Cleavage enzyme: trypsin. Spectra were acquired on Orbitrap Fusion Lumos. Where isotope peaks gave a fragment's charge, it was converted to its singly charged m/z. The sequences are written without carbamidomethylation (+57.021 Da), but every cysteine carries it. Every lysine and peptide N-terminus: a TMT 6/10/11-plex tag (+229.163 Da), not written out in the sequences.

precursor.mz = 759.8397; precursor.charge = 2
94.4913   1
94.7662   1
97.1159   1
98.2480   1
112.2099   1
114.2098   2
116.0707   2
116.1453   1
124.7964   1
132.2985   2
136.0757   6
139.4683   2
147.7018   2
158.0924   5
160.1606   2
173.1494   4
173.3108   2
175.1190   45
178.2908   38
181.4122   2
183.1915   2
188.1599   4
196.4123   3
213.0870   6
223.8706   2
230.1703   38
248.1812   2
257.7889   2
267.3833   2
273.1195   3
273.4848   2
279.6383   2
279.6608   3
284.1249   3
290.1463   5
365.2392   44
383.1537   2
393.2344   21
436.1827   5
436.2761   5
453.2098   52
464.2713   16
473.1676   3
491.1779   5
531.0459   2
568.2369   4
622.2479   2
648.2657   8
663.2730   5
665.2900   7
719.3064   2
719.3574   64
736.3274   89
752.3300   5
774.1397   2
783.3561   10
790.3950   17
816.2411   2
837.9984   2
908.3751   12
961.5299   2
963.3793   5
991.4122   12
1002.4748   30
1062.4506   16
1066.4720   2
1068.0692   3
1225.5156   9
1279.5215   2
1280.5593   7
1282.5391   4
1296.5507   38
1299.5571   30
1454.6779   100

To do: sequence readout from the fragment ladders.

The precursor ion (m/z 759.8397, charge 2+) has a neutral mass of 1517.665 Da.

y series, C-terminal residue first, counted from water plus a proton (19.018):
y1 175.1190: +156.1012 = R
y2 290.1463: +115.0273 = D
y3 453.2098: +163.0635 = Y
y4 568.2369: +115.0271 = D
y5 665.2900: +97.0531 = P
y6 736.3274: +71.0374 = A
y8 908.3751: +172.0477 = a mass that would fit D + G
Delta (MH+ - last y): 610.30 = an unresolved gap

Here is the b series, read from the N-terminus and starting from a proton (1.007):
b1 393.2344: +392.2271 = Y with the terminal +229.16
b2 464.2713: +71.0369 = A
b(n) 783.3561: +319.0848 = an unresolved gap
b(n) 1066.4720: +283.1159 = a mass that would fit P + W
From the end of the b ladder to the whole peptide (MH+, less water): 434.19 = an unresolved gap

The complement of y 908.3751 lies 147.03 from b 464.2713: M(+15.99)

These singly charged ions give only part of the sequence: YAM[Oxidation]{172.0477}APDYDR.

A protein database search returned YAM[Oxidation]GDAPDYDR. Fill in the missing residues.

- GD: calculated 172.048, observed 172.0477
Peptide mass: 1517.666 Da (calculated).

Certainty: 99%
Peak annotations: 736.33 y6 | 719.36 b5-CH4SO | 453.21 y3 | 175.12 y1 | 365.24 a1 | 230.17 intact tag | 1002.47 b8-CH4SO | 393.23 b1 | 790.40 b6-CH4SO | 464.27 b2 | 1062.45 y10-CH4SO | 991.41 y9-CH4SO | 908.38 y8 | 783.36 b5 | 648.27 y5-NH3 | 1280.56 b10-CH4SO | 665.29 y5 | 136.08 imm. Y | 213.09 PD internal | 158.09 y1-NH3 | 436.18 y3-NH3 | 436.28 a2 | 491.18 PDYD internal | 290.15 y2 | 568.24 y4 | 284.12 DAP internal | 273.12 y2-NH3 | 1066.47 b8 | 719.31 y6-NH3